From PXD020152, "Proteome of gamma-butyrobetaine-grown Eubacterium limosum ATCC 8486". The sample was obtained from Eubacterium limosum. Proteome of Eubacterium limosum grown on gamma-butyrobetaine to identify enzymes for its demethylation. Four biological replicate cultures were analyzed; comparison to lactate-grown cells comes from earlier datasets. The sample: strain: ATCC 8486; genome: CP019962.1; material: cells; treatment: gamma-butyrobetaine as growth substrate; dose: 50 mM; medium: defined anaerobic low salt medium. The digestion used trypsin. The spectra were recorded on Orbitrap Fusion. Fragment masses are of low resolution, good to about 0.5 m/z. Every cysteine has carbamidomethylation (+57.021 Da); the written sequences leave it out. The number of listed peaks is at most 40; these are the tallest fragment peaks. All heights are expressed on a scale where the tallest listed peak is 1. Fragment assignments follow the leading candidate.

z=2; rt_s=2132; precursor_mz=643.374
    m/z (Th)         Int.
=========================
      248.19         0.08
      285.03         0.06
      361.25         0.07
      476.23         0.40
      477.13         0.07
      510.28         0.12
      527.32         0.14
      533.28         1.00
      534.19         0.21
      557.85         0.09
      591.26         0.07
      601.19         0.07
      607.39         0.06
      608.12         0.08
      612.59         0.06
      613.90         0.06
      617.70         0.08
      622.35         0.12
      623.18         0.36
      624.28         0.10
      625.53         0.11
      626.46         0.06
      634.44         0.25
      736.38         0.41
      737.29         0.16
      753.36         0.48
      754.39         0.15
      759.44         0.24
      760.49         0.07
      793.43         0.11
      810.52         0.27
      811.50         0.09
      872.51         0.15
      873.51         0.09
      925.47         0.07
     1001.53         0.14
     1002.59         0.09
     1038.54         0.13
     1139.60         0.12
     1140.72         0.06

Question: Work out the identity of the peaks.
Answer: 248.19 y2, 285.03 b3, 361.25 y3, 476.23 y4, 477.13 y4 isotope, 510.28 b5-NH3, 527.32 b5, 533.28 y5, 534.19 y5 isotope, 557.85 y10++, 622.35 b6-H2O, 634.44 precursor-H2O++, 736.38 b7-NH3, 737.29 b7-NH3 isotope, 753.36 b7, 754.39 b7 isotope, 759.44 y7, 760.49 y7 isotope, 793.43 b8-NH3, 810.52 b8, 811.50 b8 isotope, 872.51 y8, 873.51 y8 isotope, 925.47 b9, 1001.53 y9, 1002.59 y9 isotope, 1038.54 b10, 1139.60 b11, 1140.72 b11 isotope

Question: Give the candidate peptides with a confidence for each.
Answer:
1) GNIELLLGDITK (confidence 99%)

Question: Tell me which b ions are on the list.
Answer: b3, b5, b7, b8, b9, b10 and b11.

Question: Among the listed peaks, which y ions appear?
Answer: y2, y3, y4, y5, y7, y8, y9 and y10.